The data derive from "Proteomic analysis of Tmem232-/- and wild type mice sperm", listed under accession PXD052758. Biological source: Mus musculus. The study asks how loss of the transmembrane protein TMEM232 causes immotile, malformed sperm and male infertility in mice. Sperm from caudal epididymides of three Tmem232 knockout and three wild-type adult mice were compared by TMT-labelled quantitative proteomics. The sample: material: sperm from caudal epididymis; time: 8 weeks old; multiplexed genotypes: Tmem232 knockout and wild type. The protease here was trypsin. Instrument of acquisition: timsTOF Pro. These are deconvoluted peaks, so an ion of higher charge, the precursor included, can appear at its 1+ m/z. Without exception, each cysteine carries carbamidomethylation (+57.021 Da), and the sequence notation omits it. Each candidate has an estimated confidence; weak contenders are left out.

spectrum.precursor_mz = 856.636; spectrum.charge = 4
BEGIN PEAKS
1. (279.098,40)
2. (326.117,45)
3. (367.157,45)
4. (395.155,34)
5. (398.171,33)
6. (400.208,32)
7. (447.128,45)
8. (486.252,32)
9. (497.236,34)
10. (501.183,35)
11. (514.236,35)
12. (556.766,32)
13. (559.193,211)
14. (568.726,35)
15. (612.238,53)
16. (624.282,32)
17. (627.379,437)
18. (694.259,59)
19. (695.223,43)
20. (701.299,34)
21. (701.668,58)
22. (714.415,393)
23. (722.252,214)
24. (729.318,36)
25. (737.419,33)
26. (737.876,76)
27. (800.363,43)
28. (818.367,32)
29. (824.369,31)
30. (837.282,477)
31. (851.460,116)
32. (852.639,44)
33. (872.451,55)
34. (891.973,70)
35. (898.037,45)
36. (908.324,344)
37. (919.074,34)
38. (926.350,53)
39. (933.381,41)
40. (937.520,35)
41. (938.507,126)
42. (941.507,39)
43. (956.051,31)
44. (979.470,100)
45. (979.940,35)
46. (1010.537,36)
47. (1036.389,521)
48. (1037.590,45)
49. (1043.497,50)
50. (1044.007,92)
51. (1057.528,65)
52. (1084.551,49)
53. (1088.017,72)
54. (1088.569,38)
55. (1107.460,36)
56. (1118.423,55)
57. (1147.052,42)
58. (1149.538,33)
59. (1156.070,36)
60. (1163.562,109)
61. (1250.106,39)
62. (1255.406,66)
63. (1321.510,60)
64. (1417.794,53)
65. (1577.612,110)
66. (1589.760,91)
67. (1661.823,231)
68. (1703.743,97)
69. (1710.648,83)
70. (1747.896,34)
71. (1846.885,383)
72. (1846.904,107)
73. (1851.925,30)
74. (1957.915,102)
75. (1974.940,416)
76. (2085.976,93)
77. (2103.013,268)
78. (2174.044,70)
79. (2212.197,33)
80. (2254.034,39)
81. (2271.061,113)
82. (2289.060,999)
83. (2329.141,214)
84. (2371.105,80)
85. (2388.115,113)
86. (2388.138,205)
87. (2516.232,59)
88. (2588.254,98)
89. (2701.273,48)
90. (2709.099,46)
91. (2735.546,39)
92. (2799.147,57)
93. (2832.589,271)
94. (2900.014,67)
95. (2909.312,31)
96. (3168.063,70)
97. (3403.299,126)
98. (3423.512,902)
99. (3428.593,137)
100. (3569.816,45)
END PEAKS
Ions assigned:
y5+ 627.379
y6+ 714.415
y7+ 851.460
y8+ 938.507
y12++ 737.876
y13+ 1589.760
y15+ 1846.885
y16+ 1957.915
y16++ 979.470
y17+ 2085.976
y17++ 1043.497
y19+ 2271.061
b7+ 926.350
b13+ 1577.612
y19-NH3+ 2254.034
b4-H2O+ 559.193
b5-H2O+ 722.252
b6-H2O+ 837.282
b7-H2O+ 908.324
b8-H2O+ 1036.389
b11-NH3+ 1321.510
precursor+ 3423.512
y17++ M+1 1044.007
Best match: M[Oxidation]EWNYDAQVNAQQ[Ammonia-loss]WADKCTFSHSPIELR (confidence 0.15); M[Oxidation]EWNYDAQVN[Ammonia-loss]AQQWADKCTFSHSPIELR (confidence 0.10); M[Oxidation]EWNYDAQ[Ammonia-loss]VNAQQWADKCTFSHSPIELR (confidence 0.10)
Positional isomers that this scan does not fully resolve.